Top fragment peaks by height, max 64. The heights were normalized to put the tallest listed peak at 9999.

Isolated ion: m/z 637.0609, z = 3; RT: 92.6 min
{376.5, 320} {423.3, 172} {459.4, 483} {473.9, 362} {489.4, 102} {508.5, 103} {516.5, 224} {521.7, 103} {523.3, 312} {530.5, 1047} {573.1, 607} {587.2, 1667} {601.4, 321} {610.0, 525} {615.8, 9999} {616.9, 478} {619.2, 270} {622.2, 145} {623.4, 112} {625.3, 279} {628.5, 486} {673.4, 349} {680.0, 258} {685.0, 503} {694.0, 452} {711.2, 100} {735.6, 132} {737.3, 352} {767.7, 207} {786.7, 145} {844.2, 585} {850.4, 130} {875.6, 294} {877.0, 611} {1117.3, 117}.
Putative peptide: [TMT6plex]-EK[TMT6plex]ETLITIM[Oxidation]K[TMT6plex] 0.99
Mass error: +1.8 ppm; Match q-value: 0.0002; Protein match: Secretogranin-3 (SCG3, Q8WXD2); Precursor neutral mass: 1908.161 Da; Residues whose order the peaks leave open: E1-L5, T7-I8
Marked peaks: 376.5 y1, 523.3 y2, 737.3 y4, 530.5 b5²⁺, 587.2 b6²⁺, 694.0 b8²⁺, 628.5 b7-H2O²⁺, 685.0 b8-H2O²⁺

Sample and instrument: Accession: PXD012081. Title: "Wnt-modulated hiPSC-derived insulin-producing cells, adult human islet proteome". The sample analysed here came from Homo sapiens. Recorded for this sample: run type: fraction series; material: hiPSC-derived pancreatic endocrine cells and adult pancreatic islets (mixed in TMT pool); extract: basic pH reversed-phase peptide fraction. The digest was prepared with trypsin. Spectra were acquired by CID fragmentation; the instrument was Orbitrap Fusion. Fragments were measured at unit resolution, so match them within 0.5 m/z.